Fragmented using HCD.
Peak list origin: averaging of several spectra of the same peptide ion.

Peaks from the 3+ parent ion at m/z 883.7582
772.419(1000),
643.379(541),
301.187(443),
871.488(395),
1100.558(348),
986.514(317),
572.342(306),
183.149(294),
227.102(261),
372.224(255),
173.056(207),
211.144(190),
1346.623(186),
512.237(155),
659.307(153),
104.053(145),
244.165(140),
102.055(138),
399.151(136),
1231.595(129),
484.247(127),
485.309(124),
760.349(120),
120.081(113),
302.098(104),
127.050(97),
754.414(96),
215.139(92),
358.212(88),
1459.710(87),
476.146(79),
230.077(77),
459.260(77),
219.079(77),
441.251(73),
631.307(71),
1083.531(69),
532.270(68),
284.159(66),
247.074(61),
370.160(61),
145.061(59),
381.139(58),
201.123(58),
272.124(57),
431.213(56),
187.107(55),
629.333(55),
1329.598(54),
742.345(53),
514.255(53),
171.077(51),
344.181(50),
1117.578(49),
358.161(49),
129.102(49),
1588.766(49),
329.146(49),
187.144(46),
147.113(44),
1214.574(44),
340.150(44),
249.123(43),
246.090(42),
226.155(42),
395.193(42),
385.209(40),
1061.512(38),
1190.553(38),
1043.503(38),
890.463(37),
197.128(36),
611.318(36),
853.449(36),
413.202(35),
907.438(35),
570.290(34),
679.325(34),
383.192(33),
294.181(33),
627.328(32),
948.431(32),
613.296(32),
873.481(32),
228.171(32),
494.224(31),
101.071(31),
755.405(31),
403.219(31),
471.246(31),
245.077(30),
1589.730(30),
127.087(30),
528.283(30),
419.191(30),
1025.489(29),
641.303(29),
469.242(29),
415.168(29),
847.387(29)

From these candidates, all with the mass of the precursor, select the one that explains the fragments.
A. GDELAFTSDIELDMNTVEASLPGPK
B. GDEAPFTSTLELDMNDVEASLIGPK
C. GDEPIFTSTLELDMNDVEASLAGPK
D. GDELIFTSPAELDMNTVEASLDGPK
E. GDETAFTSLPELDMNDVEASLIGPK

Candidate C: GDEPIFTSTLELDMNDVEASLAGPK. Number of matched b and y ions: 6 for A, 5 for B, 25 for C, 10 for D and 5 for E.

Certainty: very high
Fragment ions: 147.113 [y1]; 244.165 [y2]; 301.187 [y3]; 372.224 [y4]; 485.309 [y5]; 572.342 [y6]; 643.379 [y7]; 772.419 [y8]; 871.488 [y9]; 986.514 [y10]; 1100.558 [y11]; 1231.595 [y12]; 1346.623 [y13]; 1459.710 [y14]; 1588.766 [y15]; 173.056 [b2]; 302.098 [b3]; 399.151 [b4]; 512.237 [b5]; 659.307 [b6]; 760.349 [b7]; 847.387 [b8]; 948.431 [b9]; 1061.512 [b10]; 1190.553 [b11]; 129.102 [y1-H2O]; 226.155 [y2-H2O]; 284.159 [y3-NH3]; 754.414 [y8-H2O]; 1083.531 [y11-NH3]; 1214.574 [y12-NH3]; 1329.598 [y13-NH3]; 381.139 [b4-H2O]; 494.224 [b5-H2O]; 742.345 [b7-H2O]; 1043.503 [b10-H2O]; 145.061 [a2]; 484.247 [a5]; 631.307 [a6]; 183.149 [internal-PI-CO]; 187.144 [internal-TL-CO]; 197.128 [internal-TL-H2O]; 201.123 [internal-SL]; 211.144 [internal-PI]; 215.139 [internal-TL]; 219.079 [internal-DM-CO]; 227.102 [internal-EP]; 230.077 [internal-ND]; 245.077 [internal-DE]; 246.090 [internal-MN]; 247.074 [internal-DM]; 249.123 [internal-FT]; 329.146 [internal-NDV]; 340.150 [internal-ELD-H2O]; 344.181 [internal-TLE]; 358.161 [internal-ELD]; 358.212 [internal-PIF]; 403.219 [internal-TSTL]; 431.213 [internal-STLE]; 459.260 [internal-PIFT]; 471.246 [internal-LELD]; 476.146 [internal-DMND]; 102.055 [E immonium]; 104.053 [M immonium]; 120.081 [F immonium]; 755.405 [y8-H2O+i]